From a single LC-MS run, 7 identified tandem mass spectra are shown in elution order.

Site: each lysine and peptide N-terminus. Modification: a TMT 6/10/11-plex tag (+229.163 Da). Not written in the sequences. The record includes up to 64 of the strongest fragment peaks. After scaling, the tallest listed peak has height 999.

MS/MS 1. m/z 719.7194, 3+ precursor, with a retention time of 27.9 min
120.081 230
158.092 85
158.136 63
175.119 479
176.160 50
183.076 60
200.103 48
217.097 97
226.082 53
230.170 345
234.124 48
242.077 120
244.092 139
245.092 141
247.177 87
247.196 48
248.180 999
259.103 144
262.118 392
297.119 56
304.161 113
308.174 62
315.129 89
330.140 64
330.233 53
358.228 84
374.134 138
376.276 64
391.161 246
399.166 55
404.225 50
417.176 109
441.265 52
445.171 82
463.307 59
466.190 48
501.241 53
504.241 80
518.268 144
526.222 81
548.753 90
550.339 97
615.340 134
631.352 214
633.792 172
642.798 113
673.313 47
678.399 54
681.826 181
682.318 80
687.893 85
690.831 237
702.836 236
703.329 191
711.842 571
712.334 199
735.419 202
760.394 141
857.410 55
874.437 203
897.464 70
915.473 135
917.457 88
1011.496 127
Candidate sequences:
- RNDGPQTVTSHGQSSK	fairly confident, 90%
Modified residues: only the fixed ones; Elemental formula: C83[13C]8H151N27[15N]2O31; Calculated monoisotopic mass: 2156.1340 Da; Neutral mass: 2156.136 Da
Labelled peaks:
120.081 230 none
158.092 85 none
158.136 63 none
175.119 479 none
176.160 50 none
183.076 60 none
200.103 48 none
217.097 97 none
226.082 53 none
230.170 345 tag ion
234.124 48 none
242.077 120 none
244.092 139 none
245.092 141 none
247.177 87 none
247.196 48 none
248.180 999 none
259.103 144 none
262.118 392 none
297.119 56 none
304.161 113 none
308.174 62 b(3)^2
315.129 89 none
330.140 64 none
330.233 53 none
358.228 84 none
374.134 138 none
376.276 64 y(1)
391.161 246 none
399.166 55 none
404.225 50 none
417.176 109 none
441.265 52 none
445.171 82 none
463.307 59 y(2)
466.190 48 none
501.241 53 none
504.241 80 none
518.268 144 none
526.222 81 none
548.753 90 none
550.339 97 y(3)
615.340 134 b(3)
631.352 214 none
633.792 172 none
642.798 113 none
673.313 47 none
678.399 54 y(4)
681.826 181 none
682.318 80 none
687.893 85 none
690.831 237 none
702.836 236 none
703.329 191 none
711.842 571 none
712.334 199 none
735.419 202 y(5)
760.394 141 none
857.410 55 none
874.437 203 none
897.464 70 none
915.473 135 none
917.457 88 none
1011.496 127 none

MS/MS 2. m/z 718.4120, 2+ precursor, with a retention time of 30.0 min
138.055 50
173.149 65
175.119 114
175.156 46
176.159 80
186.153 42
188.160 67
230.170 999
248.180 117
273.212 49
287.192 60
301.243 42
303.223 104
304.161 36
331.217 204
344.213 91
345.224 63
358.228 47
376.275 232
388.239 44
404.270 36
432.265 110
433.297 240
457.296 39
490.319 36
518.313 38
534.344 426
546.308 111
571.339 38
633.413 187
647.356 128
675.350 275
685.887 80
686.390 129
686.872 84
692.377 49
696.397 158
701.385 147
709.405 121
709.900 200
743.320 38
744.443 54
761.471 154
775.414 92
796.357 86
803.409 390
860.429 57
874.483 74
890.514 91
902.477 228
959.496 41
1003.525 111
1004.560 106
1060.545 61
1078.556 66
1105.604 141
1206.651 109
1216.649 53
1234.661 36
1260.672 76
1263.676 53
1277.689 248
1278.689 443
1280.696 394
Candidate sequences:
- TTNEQVTGK	confident, 99%
Modified residues: only the fixed ones; Elemental formula: C55[13C]8H108N14[15N]2O21; Calculated monoisotopic mass: 1434.8084 Da; Neutral mass: 1434.809 Da
Labelled peaks:
138.055 50 none
173.149 65 none
175.119 114 none
175.156 46 none
176.159 80 none
186.153 42 none
188.160 67 none
230.170 999 tag ion
248.180 117 none
273.212 49 none
287.192 60 none
301.243 42 none
303.223 104 a(1)
304.161 36 none
331.217 204 b(1)
344.213 91 none
345.224 63 none
358.228 47 none
376.275 232 y(1)
388.239 44 none
404.270 36 a(2)
432.265 110 b(2)
433.297 240 y(2)
457.296 39 none
490.319 36 none
518.313 38 a(3)
534.344 426 y(3)
546.308 111 b(3)
571.339 38 none
633.413 187 y(4)
647.356 128 a(4)
675.350 275 b(4)
685.887 80 none
686.390 129 none
686.872 84 none
692.377 49 none
696.397 158 none
701.385 147 none
709.405 121 precursor-H2O^2
709.900 200 precursor-NH3^2
743.320 38 none
744.443 54 y(5)-NH3
761.471 154 y(5)
775.414 92 a(5)
796.357 86 none
803.409 390 b(5)
860.429 57 none
874.483 74 a(6)
890.514 91 y(6)
902.477 228 b(6)
959.496 41 none
1003.525 111 b(7)
1004.560 106 y(7)
1060.545 61 b(8)
1078.556 66 none
1105.604 141 y(8)
1206.651 109 none
1216.649 53 none
1234.661 36 none
1260.672 76 none
1263.676 53 none
1277.689 248 none
1278.689 443 none
1280.696 394 none

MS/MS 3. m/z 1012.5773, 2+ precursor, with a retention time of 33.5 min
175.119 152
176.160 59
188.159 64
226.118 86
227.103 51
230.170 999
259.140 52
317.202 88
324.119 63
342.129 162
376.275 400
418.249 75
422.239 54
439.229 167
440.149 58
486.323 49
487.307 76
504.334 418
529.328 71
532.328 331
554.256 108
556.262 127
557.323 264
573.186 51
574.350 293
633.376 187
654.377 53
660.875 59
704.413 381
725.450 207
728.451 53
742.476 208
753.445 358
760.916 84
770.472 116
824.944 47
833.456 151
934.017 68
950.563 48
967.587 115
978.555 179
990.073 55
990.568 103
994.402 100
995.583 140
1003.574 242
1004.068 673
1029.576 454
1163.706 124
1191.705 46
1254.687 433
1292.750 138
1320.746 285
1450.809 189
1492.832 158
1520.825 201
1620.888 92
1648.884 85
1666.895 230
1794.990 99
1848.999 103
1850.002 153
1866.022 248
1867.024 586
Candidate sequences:
- STRPVPQPVEAEQK	confident, 99%
Modified residues: only the fixed ones; Elemental formula: C83[13C]8H152N22[15N]2O27; Calculated monoisotopic mass: 2023.1468 Da; Source protein: Titin (sls, Q9I7U4); Neutral mass: 2023.140 Da
Labelled peaks:
175.119 152 none
176.160 59 none
188.159 64 none
226.118 86 int(PQ)
227.103 51 none
230.170 999 tag ion
259.140 52 none
317.202 88 b(1)
324.119 63 none
342.129 162 none
376.275 400 y(1)
418.249 75 b(2)
422.239 54 int(PVPQ)
439.229 167 none
440.149 58 none
486.323 49 y(2)-H2O
487.307 76 y(2)-NH3
504.334 418 y(2)
529.328 71 none
532.328 331 none
554.256 108 none
556.262 127 none
557.323 264 b(3)-NH3
573.186 51 none
574.350 293 b(3)
633.376 187 y(3)
654.377 53 b(4)-NH3
660.875 59 b(10)^2
704.413 381 y(4)
725.450 207 none
728.451 53 none
742.476 208 a(5)
753.445 358 b(5)-NH3
760.916 84 b(12)^2
770.472 116 b(5)
824.944 47 b(13)^2
833.456 151 y(5)
934.017 68 none
950.563 48 none
967.587 115 a(7)
978.555 179 b(7)-NH3
990.073 55 none
990.568 103 none
994.402 100 none
995.583 140 b(7)
1003.574 242 precursor-H2O^2
1004.068 673 precursor-NH3^2
1029.576 454 y(7)
1163.706 124 a(9)
1191.705 46 b(9)
1254.687 433 y(9)
1292.750 138 a(10)
1320.746 285 b(10)
1450.809 189 y(11)
1492.832 158 a(12)
1520.825 201 b(12)
1620.888 92 a(13)
1648.884 85 b(13)
1666.895 230 none
1794.990 99 none
1848.999 103 none
1850.002 153 none
1866.022 248 none
1867.024 586 none

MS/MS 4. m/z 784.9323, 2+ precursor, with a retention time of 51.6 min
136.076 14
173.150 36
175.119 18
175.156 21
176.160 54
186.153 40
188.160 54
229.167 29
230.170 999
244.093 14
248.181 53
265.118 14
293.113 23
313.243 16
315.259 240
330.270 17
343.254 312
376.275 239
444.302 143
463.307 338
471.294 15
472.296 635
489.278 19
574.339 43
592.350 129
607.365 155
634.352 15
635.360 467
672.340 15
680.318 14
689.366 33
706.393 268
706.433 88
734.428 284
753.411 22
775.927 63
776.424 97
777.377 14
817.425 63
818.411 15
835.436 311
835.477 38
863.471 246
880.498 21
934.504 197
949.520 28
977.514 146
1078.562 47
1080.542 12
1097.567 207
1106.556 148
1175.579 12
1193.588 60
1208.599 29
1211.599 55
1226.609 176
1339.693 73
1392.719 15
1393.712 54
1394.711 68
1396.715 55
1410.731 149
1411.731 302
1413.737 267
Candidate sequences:
- LEYVENESK	confident, 99%
Modified residues: only the fixed ones; Elemental formula: C64[13C]8H115N13[15N]2O23; Calculated monoisotopic mass: 1567.8499 Da; Source protein: Eukaryotic translation initiation factor 4G1, isoform B (eIF4G1, A8DZ29); Neutral mass: 1567.850 Da
Labelled peaks:
136.076 14 imm(Y)
173.150 36 none
175.119 18 none
175.156 21 none
176.160 54 none
186.153 40 none
188.160 54 none
229.167 29 none
230.170 999 tag ion
244.093 14 int(EN)
248.181 53 none
265.118 14 int(EY-CO)
293.113 23 int(EY)
313.243 16 none
315.259 240 a(1)
330.270 17 none
343.254 312 b(1)
376.275 239 y(1)
444.302 143 a(2)
463.307 338 y(2)
471.294 15 none
472.296 635 b(2)
489.278 19 none
574.339 43 y(3)-H2O
592.350 129 y(3)
607.365 155 a(3)
634.352 15 none
635.360 467 b(3)
672.340 15 none
680.318 14 none
689.366 33 y(4)-NH3
706.393 268 y(4)
706.433 88 a(4)
734.428 284 b(4)
753.411 22 none
775.927 63 precursor-H2O^2
776.424 97 precursor-NH3^2
777.377 14 none
817.425 63 y(5)-H2O
818.411 15 y(5)-NH3
835.436 311 y(5)
835.477 38 a(5)
863.471 246 b(5)
880.498 21 none
934.504 197 y(6)
949.520 28 a(6)
977.514 146 b(6)
1078.562 47 a(7)
1080.542 12 y(7)-NH3
1097.567 207 y(7)
1106.556 148 b(7)
1175.579 12 b(8)-H2O
1193.588 60 b(8)
1208.599 29 y(8)-H2O
1211.599 55 none
1226.609 176 y(8)
1339.693 73 none
1392.719 15 none
1393.712 54 none
1394.711 68 none
1396.715 55 none
1410.731 149 none
1411.731 302 none
1413.737 267 none

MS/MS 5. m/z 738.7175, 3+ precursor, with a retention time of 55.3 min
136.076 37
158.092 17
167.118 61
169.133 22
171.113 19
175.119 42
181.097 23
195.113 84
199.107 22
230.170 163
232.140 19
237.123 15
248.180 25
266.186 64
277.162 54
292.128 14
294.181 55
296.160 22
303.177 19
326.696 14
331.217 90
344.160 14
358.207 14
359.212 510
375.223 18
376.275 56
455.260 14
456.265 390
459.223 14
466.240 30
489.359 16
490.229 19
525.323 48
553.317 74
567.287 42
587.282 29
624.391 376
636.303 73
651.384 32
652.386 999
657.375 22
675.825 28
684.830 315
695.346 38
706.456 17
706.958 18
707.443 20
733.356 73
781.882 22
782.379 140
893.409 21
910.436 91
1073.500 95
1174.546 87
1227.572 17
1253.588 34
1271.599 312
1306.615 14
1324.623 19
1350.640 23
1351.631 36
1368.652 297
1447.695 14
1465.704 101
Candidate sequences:
- EPPVPPPPTYQSQTYAGR	confident, 99%
Modified residues: only the fixed ones; Elemental formula: C98[13C]4H153N24[15N]O30; Calculated monoisotopic mass: 2213.1320 Da; Source protein: GH10249p (Vmat, Q8IH57); Neutral mass: 2213.131 Da
Labelled peaks:
136.076 37 imm(Y)
158.092 17 y(1)-NH3
167.118 61 int(PP-CO)
169.133 22 none
171.113 19 int(PT-CO)
175.119 42 y(1)
181.097 23 int(PT-H2O)
195.113 84 int(PP)
199.107 22 int(PT)
230.170 163 tag ion
232.140 19 y(2)
237.123 15 none
248.180 25 none
266.186 64 none
277.162 54 none
292.128 14 int(YQ)
294.181 55 int(PPV)
296.160 22 int(PPT)
303.177 19 y(3)
326.696 14 none
331.217 90 a(1)
344.160 14 none
358.207 14 none
359.212 510 b(1)
375.223 18 none
376.275 56 none
455.260 14 none
456.265 390 b(2)
459.223 14 int(PPTY)
466.240 30 y(4)
489.359 16 none
490.229 19 int(PTYQ)
525.323 48 a(3)
553.317 74 b(3)
567.287 42 y(5)
587.282 29 int(PPTYQ)
624.391 376 a(4)
636.303 73 y(11)^2
651.384 32 none
652.386 999 b(4)
657.375 22 none
675.825 28 y(12)-H2O^2
684.830 315 y(12)^2
695.346 38 y(6)
706.456 17 none
706.958 18 none
707.443 20 none
733.356 73 y(13)^2
781.882 22 y(14)^2
782.379 140 y(7)
893.409 21 y(8)-NH3
910.436 91 y(8)
1073.500 95 y(9)
1174.546 87 y(10)
1227.572 17 none
1253.588 34 y(11)-H2O
1271.599 312 y(11)
1306.615 14 none
1324.623 19 none
1350.640 23 y(12)-H2O
1351.631 36 y(12)-NH3
1368.652 297 y(12)
1447.695 14 y(13)-H2O
1465.704 101 y(13)

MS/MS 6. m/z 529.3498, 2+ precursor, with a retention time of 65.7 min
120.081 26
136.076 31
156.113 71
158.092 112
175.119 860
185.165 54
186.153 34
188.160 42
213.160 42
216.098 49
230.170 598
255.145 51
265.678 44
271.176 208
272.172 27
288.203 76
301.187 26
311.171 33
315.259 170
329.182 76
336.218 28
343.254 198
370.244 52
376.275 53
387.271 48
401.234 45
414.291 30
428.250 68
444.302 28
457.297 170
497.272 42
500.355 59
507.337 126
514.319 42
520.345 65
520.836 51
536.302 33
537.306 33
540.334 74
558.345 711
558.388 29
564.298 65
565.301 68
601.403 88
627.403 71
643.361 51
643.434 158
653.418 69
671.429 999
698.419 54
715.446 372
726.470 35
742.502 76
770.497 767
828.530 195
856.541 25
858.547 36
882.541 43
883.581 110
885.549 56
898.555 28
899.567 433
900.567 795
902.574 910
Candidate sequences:
- INTLVIR	confident, 99%
Modified residues: only the fixed ones; Elemental formula: C45[13C]4H89N12[15N]O12; Calculated monoisotopic mass: 1056.6858 Da; Source protein: RE33408p (egl, Q7YU43); Neutral mass: 1056.685 Da
Labelled peaks:
120.081 26 none
136.076 31 none
156.113 71 none
158.092 112 y(1)-NH3
175.119 860 y(1)
185.165 54 int(LV-CO)
186.153 34 none
188.160 42 none
213.160 42 int(LV)
216.098 49 int(NT)
230.170 598 tag ion
255.145 51 none
265.678 44 none
271.176 208 y(2)-NH3
272.172 27 none
288.203 76 y(2)
301.187 26 none
311.171 33 int(NTL-H2O)
315.259 170 a(1)
329.182 76 int(NTL)
336.218 28 none
343.254 198 b(1)
370.244 52 y(3)-NH3
376.275 53 none
387.271 48 y(3)
401.234 45 none
414.291 30 none
428.250 68 int(NTLV)
444.302 28 none
457.297 170 b(2)
497.272 42 none
500.355 59 y(4)
507.337 126 none
514.319 42 none
520.345 65 precursor-H2O^2
520.836 51 precursor-NH3^2
536.302 33 none
537.306 33 none
540.334 74 b(3)-H2O
558.345 711 b(3)
558.388 29 none
564.298 65 none
565.301 68 none
601.403 88 y(5)
627.403 71 none
643.361 51 none
643.434 158 a(4)
653.418 69 b(4)-H2O
671.429 999 b(4)
698.419 54 y(6)-NH3
715.446 372 y(6)
726.470 35 none
742.502 76 a(5)
770.497 767 b(5)
828.530 195 none
856.541 25 none
858.547 36 none
882.541 43 none
883.581 110 b(6)
885.549 56 none
898.555 28 none
899.567 433 none
900.567 795 none
902.574 910 none

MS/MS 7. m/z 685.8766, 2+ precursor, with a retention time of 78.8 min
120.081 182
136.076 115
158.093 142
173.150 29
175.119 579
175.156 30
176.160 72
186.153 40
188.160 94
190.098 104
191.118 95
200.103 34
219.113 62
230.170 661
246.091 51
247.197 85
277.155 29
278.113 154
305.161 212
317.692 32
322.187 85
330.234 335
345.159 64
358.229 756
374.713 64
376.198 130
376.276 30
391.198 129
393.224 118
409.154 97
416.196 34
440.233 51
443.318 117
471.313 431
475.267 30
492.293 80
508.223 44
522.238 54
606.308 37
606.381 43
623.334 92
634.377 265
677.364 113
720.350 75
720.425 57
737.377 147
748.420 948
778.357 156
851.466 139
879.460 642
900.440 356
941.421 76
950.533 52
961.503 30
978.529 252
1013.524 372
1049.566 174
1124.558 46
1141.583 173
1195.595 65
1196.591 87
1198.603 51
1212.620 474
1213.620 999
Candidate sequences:
- QIYNMVAFR	confident, 99%
Modified residues: only the fixed ones; Elemental formula: C60[13C]4H100N15[15N]O15S; Calculated monoisotopic mass: 1369.7379 Da; Neutral mass: 1369.739 Da
Labelled peaks:
120.081 182 imm(F)
136.076 115 imm(Y)
158.093 142 y(1)-NH3
173.150 29 none
175.119 579 y(1)
175.156 30 none
176.160 72 none
186.153 40 none
188.160 94 none
190.098 104 none
191.118 95 int(AF-CO)
200.103 34 none
219.113 62 int(AF)
230.170 661 tag ion
246.091 51 int(NM)
247.197 85 none
277.155 29 int(IY)
278.113 154 int(YN)
305.161 212 y(2)-NH3
317.692 32 none
322.187 85 y(2)
330.234 335 a(1)
345.159 64 int(NMV)
358.229 756 b(1)
374.713 64 none
376.198 130 y(3)-NH3
376.276 30 none
391.198 129 int(IYN)
393.224 118 y(3)
409.154 97 int(YNM)
416.196 34 int(NMVA)
440.233 51 none
443.318 117 a(2)
471.313 431 b(2)
475.267 30 y(4)-NH3
492.293 80 y(4)
508.223 44 int(YNMV)
522.238 54 int(IYNM)
606.308 37 y(5)-NH3
606.381 43 a(3)
623.334 92 y(5)
634.377 265 b(3)
677.364 113 precursor-NH3^2
720.350 75 y(6)-NH3
720.425 57 a(4)
737.377 147 y(6)
748.420 948 b(4)
778.357 156 none
851.466 139 a(5)
879.460 642 b(5)
900.440 356 y(7)
941.421 76 none
950.533 52 a(6)
961.503 30 b(6)-NH3
978.529 252 b(6)
1013.524 372 y(8)
1049.566 174 b(7)
1124.558 46 none
1141.583 173 none
1195.595 65 none
1196.591 87 none
1198.603 51 none
1212.620 474 none
1213.620 999 none

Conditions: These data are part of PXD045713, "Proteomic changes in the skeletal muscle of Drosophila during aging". The sample under study is from Drosophila melanogaster. Conditions of this sample: run type: fraction series; strain: w1118; material: thorax (skeletal muscle), male; mixed conditions: age 1 week and 8 weeks; fraction: 9. For digestion, trypsin was used. The mass spectrometer used was Orbitrap Fusion, with HCD as the fragmentation method.